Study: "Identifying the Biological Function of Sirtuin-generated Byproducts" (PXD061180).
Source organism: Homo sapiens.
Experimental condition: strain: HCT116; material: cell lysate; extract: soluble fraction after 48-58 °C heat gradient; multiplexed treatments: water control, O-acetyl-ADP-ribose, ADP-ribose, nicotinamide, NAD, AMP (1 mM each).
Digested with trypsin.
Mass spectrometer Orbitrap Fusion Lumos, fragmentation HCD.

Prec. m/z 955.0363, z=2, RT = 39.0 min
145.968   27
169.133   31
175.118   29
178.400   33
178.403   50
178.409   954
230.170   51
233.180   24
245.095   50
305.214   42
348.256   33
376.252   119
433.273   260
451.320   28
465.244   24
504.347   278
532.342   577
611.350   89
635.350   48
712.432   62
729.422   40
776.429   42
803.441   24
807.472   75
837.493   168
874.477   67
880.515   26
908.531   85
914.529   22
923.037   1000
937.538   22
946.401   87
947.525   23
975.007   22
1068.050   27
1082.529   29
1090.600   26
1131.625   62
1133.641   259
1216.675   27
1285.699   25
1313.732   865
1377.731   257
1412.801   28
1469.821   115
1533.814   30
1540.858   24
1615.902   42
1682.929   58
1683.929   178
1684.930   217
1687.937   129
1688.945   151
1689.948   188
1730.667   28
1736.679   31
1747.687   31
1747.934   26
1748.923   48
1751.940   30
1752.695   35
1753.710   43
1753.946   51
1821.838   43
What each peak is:
mz,ion
175.118,y1
305.214,intact tag
348.256,a1
376.252,b1
433.273,b2
465.244,int(PQAPA)
504.347,a3
532.342,b3
712.432,b5-CH4SO
776.429,b5
837.493,y9
908.531,y10
923.037,precursor-CH4SO²⁺
937.538,b7-CH4SO
1133.641,y12
1216.675,y13-CH4SO
1313.732,y14-CH4SO
1377.731,y14
1412.801,y15-CH4SO
1469.821,y16-CH4SO
1533.814,y16
Candidate: [TMTpro]-AGVPM[Oxidation]PQAPAGLAGPVR (favoured, 80%)